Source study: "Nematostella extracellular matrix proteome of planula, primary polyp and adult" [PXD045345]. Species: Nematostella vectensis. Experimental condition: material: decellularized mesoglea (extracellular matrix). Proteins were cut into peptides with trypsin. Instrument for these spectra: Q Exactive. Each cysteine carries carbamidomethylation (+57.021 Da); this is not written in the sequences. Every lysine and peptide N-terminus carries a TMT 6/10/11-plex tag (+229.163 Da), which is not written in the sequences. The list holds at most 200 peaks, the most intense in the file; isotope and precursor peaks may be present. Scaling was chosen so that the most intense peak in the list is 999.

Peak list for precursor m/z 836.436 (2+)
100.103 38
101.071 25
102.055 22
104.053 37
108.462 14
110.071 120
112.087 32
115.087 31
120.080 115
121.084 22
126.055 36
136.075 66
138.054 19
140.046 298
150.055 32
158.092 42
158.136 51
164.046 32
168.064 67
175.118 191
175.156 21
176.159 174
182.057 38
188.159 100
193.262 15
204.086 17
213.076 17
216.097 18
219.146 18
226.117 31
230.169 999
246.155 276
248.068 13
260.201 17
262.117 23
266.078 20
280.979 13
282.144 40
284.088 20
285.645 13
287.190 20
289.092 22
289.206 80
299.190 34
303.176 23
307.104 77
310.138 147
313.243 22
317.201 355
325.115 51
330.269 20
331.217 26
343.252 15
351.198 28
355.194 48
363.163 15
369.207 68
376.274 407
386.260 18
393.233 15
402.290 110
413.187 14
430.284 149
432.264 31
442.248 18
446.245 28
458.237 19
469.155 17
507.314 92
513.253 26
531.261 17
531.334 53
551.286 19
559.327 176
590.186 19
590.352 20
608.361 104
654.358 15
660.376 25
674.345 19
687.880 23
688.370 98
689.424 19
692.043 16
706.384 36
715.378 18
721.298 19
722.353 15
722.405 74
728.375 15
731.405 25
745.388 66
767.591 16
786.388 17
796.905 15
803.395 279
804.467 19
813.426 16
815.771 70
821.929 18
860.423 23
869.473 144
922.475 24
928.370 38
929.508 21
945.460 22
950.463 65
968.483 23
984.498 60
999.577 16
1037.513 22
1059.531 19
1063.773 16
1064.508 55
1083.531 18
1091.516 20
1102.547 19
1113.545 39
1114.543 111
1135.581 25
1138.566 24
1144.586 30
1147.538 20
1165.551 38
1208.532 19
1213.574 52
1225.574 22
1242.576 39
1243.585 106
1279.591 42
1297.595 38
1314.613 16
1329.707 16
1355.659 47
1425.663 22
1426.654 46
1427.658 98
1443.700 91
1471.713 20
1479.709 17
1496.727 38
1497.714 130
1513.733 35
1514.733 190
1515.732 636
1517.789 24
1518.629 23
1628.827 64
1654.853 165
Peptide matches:
#1 SIEEDFNTMK [99%]
Monoisotopic mass: 1670.8591 Da | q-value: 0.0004 | Residues the ladder does not order: none
Peak annotations:
m/z 376.274: y1
m/z 507.314: y2
m/z 608.361: y3
m/z 722.405: y4
m/z 869.473: y5
m/z 984.498: y6
m/z 1113.545: y7
m/z 1242.576: y8
m/z 1355.659: y9
m/z 317.201: b1
m/z 430.284: b2
m/z 559.327: b3
m/z 688.370: b4
m/z 803.395: b5
m/z 950.463: b6
m/z 1064.508: b7
m/z 1165.551: b8
m/z 590.352: y3-H2O
m/z 1147.538: b8-H2O
m/z 289.206: a1
m/z 402.290: a2
m/z 531.334: a3
m/z 660.376: a4
m/z 363.163: int. FNT
m/z 102.055: imm. E
m/z 104.053: imm. M
m/z 120.080: imm. F
m/z 230.169: tag ion
m/z 121.084: imm. F isotope